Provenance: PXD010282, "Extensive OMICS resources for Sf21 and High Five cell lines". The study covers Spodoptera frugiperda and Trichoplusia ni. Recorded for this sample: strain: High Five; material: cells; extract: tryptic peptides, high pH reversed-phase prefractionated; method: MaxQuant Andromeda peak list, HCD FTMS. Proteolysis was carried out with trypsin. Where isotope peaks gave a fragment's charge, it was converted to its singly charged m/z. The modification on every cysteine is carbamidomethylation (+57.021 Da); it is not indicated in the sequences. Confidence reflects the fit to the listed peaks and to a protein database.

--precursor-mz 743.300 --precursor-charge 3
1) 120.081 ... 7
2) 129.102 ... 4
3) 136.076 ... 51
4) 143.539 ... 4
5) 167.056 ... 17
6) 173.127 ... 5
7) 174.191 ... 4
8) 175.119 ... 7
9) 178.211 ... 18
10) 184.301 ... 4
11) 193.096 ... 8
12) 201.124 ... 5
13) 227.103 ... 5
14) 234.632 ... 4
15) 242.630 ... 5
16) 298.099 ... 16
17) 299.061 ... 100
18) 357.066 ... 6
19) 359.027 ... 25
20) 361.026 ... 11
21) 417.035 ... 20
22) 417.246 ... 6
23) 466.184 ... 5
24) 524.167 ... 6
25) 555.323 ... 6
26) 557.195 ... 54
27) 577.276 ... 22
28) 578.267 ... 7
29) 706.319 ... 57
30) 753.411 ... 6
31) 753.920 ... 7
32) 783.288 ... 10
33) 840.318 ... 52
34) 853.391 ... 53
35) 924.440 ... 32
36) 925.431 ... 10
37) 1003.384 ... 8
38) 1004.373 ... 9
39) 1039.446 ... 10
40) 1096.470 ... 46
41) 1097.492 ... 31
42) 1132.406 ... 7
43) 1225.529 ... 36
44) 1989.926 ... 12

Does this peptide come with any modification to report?
Nope.

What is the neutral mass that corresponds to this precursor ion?
2226.878 Da, i.e. (m/z − 1.00728) × 3.

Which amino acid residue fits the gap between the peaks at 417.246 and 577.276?
The gap equals 160.030 and corresponds to cysteine (C) with carbamidomethylation, which has a residue mass of 160.031.

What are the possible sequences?
HCVCPEGYEGDAFECIER (confidence 99%)

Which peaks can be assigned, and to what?
ion	m/z
immonium F	120.081
immonium Y	136.076
y1	175.119
internal PE	227.103
b2	298.099
y3	417.246
b4	557.195
y4	577.276
y5	706.319
b6	783.288
b7	840.318
y6	853.391
y7	924.440
b8	1003.384
y8	1039.446
y9	1096.470
b9	1132.406
y10	1225.529

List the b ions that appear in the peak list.
b2, b4, b6, b7, b8 and b9.

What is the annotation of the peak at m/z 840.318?
m/z 840.318 is due to b7, that is, the first 7 residues (HCVCPEG), charge 1+.

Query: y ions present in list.
y1, y3, y4, y5, y6, y7, y8, y9 and y10.

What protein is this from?
Nidogen-1 isoform X1 (LOC113497286, A0A7E5VWB2, Trichoplusia ni), residues 1083 to 1100.